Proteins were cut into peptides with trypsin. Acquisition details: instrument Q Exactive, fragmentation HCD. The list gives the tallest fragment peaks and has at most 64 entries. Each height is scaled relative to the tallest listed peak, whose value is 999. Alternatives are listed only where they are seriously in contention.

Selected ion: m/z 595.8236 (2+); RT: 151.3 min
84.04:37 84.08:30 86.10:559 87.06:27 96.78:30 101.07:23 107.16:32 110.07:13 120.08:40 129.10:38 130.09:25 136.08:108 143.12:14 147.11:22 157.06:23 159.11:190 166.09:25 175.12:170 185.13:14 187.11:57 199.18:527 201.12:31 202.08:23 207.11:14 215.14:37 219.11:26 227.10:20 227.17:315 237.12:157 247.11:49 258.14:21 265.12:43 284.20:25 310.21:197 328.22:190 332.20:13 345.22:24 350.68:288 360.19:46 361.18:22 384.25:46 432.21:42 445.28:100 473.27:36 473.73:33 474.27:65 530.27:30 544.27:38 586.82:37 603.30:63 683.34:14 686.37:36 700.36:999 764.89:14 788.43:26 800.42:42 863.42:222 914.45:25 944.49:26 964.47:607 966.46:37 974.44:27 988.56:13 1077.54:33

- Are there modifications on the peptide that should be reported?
  No modifications to list.

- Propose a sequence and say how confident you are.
  LLTYPELADR
Chance of being right: 0.99

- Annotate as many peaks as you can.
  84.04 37 imm(E-H2O)
84.08 30 ?
86.10 559 imm(L/I)
87.06 27 ?
96.78 30 ?
101.07 23 ?
107.16 32 ?
110.07 13 ?
120.08 40 ?
129.10 38 ?
130.09 25 ?
136.08 108 imm(Y)
143.12 14 ?
147.11 22 ?
157.06 23 ?
159.11 190 ?
166.09 25 ?
175.12 170 y1
185.13 14 LA internal
187.11 57 ?
199.18 527 a2
201.12 31 ?
202.08 23 ?
207.11 14 ?
215.14 37 LT internal
219.11 26 ?
227.10 20 PE internal
227.17 315 b2
237.12 157 TY-CO internal
247.11 49 TY-H2O internal
258.14 21 ?
265.12 43 TY internal
284.20 25 ?
310.21 197 b3-H2O
328.22 190 b3
332.20 13 ?
345.22 24 ?
350.68 288 y6^2+
360.19 46 ?
361.18 22 y3
384.25 46 ?
432.21 42 y7^2+
445.28 100 ?
473.27 36 b4-H2O
473.73 33 y8-H2O^2+
474.27 65 y4
530.27 30 y9-H2O^2+
544.27 38 ?
586.82 37 prec-H2O^2+
603.30 63 y5
683.34 14 y6-NH3
686.37 36 ?
700.36 999 y6
764.89 14 ?
788.43 26 ?
800.42 42 ?
863.42 222 y7
914.45 25 ?
944.49 26 ?
964.47 607 y8
966.46 37 ?
974.44 27 ?
988.56 13 ?
1077.54 33 ?

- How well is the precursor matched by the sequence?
  The theoretical value, m/z 595.8244, yields a relative error of -1.4 ppm.